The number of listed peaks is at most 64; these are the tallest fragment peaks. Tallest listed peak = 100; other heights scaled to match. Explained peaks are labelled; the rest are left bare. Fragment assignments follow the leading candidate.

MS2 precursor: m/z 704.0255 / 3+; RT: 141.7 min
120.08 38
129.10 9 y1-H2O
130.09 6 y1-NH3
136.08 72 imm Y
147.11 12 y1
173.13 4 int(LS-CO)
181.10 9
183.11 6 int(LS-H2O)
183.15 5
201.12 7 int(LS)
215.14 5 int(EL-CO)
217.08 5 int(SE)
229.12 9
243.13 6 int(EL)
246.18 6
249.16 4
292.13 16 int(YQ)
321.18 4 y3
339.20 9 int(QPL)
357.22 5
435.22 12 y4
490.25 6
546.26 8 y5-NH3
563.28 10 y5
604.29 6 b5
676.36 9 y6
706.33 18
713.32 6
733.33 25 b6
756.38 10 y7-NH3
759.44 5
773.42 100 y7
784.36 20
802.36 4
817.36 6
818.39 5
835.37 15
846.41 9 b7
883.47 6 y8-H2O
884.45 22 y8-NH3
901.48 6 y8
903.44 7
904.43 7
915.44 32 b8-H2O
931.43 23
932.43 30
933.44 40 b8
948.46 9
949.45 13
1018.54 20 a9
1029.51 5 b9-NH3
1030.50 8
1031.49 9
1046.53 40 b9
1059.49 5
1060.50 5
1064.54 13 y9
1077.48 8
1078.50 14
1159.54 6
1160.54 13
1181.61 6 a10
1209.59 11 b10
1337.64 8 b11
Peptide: RLSC(cam)SELSLYQPLQNSSK
Match probability: 99%
Mods: carbamidomethylation on C4; Formula: C89H148N26O31S; Calculated monoisotopic mass: 2109.0525 Da; Precursor error: +1.0 ppm; Intensity explained: 64%; Protein match: Tyrosine-protein phosphatase non-receptor type 13 (PTPN13, Q12923); Protein's organism: Homo sapiens; Precursor neutral mass: 2109.055 Da; Order not fixed by the main ion series: R1-S5

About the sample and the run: The biological material was derived from Homo sapiens. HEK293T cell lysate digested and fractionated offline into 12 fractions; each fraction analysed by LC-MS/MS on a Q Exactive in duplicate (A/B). Proteins were digested with trypsin. MS/MS fragmentation: HCD.